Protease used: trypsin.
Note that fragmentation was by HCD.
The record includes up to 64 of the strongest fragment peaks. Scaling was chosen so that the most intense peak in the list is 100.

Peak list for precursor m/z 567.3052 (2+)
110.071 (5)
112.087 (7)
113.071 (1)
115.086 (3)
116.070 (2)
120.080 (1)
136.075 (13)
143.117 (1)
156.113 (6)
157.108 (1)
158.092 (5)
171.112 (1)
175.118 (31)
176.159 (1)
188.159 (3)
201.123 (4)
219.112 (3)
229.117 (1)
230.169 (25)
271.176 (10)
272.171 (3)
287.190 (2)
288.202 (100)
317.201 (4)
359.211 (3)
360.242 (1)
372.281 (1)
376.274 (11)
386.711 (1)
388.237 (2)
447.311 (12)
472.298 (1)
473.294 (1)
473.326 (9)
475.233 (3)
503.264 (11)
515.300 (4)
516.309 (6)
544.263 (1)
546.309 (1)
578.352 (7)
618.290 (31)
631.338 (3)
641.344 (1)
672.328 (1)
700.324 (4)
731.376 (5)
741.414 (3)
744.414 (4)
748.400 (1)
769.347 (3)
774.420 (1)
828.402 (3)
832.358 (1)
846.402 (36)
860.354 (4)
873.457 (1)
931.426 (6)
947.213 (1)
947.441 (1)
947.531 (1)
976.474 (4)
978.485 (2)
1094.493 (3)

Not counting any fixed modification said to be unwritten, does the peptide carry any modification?
Yes, this peptide carries a TMT 6/10/11-plex tag on the N-terminus and deamidation on N3.

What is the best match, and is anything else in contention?
1. (tmt)-SAN(deam)DIDIR (confident)

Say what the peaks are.
imm(R-NH3) 112.087, y1-H2O 157.108, y1-NH3 158.092, y1 175.118, int(DI-CO) 201.123, int(DI) 229.117, cleaved tag 230.169, y2-NH3 271.176, y2 288.202, b1 317.201, a2 360.242, b2 388.237, b3 503.264, y4 516.309, b4 618.290, y5 631.338, b5 731.376, b6 846.402

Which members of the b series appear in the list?
b1, b2, b3, b4, b5 and b6.

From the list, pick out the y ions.
y1, y2, y4 and y5.

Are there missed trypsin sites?
The peptide contains none.